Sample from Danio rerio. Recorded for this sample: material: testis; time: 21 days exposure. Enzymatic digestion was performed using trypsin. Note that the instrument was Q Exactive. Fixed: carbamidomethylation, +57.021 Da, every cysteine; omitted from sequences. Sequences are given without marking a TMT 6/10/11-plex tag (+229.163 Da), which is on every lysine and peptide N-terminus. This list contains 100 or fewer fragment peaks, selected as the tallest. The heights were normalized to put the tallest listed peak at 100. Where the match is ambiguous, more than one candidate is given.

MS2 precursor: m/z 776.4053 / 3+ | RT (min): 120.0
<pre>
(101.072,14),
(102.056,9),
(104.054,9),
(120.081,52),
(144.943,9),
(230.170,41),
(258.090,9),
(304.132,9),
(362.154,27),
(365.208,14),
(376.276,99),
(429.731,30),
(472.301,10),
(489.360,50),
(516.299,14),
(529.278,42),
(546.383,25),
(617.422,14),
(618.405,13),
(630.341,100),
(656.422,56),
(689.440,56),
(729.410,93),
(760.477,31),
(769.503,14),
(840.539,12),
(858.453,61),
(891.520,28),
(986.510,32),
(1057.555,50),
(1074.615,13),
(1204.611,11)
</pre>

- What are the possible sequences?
  NATNVEQAFMTMAAEIK
Est. probability: 99%

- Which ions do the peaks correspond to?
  {"101.07": "Imm-Q", "102.06": "Imm-E", "104.05": "Imm-M", "120.08": "Imm-F", "230.17": "whole tag", "304.13": "internal-TMA", "376.28": "y1", "489.36": "y2", "516.30": "b3", "618.41": "y3", "630.34": "b4", "689.44": "y4", "729.41": "b5", "760.48": "y5", "858.45": "b6", "891.52": "y6", "986.51": "b7", "1057.56": "b8", "1204.61": "b9"}
Probably co-isolated: ELLALATQAIPCSLAGIK, 3+, precursor 776.46. Ions: b2 472.30, y3 546.38, y4 617.42, b4 656.42, b5 769.50, b6 840.54, y8 1074.62